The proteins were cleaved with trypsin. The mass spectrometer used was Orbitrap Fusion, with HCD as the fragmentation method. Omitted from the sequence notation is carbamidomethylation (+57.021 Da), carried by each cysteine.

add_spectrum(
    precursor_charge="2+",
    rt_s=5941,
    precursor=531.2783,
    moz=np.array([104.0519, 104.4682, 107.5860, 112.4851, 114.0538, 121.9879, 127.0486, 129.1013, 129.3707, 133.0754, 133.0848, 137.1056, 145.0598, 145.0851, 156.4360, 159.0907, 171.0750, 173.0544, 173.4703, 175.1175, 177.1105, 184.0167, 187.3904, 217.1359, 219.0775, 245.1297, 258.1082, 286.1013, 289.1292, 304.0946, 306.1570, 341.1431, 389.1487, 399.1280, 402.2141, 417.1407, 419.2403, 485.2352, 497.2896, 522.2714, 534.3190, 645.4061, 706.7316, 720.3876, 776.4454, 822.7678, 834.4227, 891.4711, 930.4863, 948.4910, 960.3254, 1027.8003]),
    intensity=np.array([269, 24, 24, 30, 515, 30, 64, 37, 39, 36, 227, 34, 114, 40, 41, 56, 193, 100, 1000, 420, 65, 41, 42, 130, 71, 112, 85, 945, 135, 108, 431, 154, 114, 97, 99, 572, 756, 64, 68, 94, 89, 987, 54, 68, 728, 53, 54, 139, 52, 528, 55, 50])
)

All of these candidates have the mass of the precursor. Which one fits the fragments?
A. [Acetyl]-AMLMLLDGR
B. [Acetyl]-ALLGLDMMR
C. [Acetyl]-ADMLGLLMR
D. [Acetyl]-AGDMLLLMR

D. Matched b and y fragment ions: 3 for A, 4 for B, 5 for C and 11 for D.

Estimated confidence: 0.99
Peak labels:
imm. M 104.0519
b1+ 114.0538
GD-CO internal 145.0598
b2+ 171.0750
GD internal 173.0544
y1+ 175.1175
ML-CO internal 217.1359
ML internal 245.1297
a3+ 258.1082
b3+ 286.1013
y2-NH3+ 289.1292
GDM internal 304.0946
y2+ 306.1570
a4+ 389.1487
b4-H2O+ 399.1280
y3-NH3+ 402.2141
b4+ 417.1407
y3+ 419.2403
prec-H2O++ 522.2714
y5+ 645.4061
y6+ 776.4454
y7+ 891.4711
y8-H2O+ 930.4863
y8+ 948.4910